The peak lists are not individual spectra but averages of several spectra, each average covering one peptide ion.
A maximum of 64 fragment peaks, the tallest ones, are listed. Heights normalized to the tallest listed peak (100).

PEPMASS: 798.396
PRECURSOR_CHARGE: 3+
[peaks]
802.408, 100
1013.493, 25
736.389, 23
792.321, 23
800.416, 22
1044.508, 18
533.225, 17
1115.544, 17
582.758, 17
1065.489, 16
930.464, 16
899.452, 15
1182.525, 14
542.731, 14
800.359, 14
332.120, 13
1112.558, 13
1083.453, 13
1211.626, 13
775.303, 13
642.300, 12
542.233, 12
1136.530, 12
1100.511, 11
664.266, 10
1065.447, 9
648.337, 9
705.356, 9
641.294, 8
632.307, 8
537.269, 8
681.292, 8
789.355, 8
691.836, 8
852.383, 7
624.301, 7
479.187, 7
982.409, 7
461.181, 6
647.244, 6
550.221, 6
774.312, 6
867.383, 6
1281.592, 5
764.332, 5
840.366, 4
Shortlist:
  NHATLSENDTVVVNYGQLQYK (99%)
PTMs: none; Elemental formula: C104H161N29O36; Matched intensity: 36%; Order taken from the database: N1-L5, E7-N8, G16-K21
Matched peaks: {"533.225": "b(10)-H2O++", "537.269": "b(5)+", "542.233": "b(10)++", "542.731": "b(10)++ 13C", "582.758": "b(11)-H2O++", "624.301": "b(6)+", "641.294": "b(12)++", "736.389": "y(6)+", "867.383": "b(8)+", "899.452": "y(7)+", "982.409": "b(9)+", "1013.493": "y(8)+", "1065.447": "b(10)-H2O+", "1083.453": "b(10)+", "1112.558": "y(9)+", "1182.525": "b(11)+", "1211.626": "y(10)+", "1281.592": "b(12)+"}

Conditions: The sample originates from Zea mays. Method used for fragmentation: CID.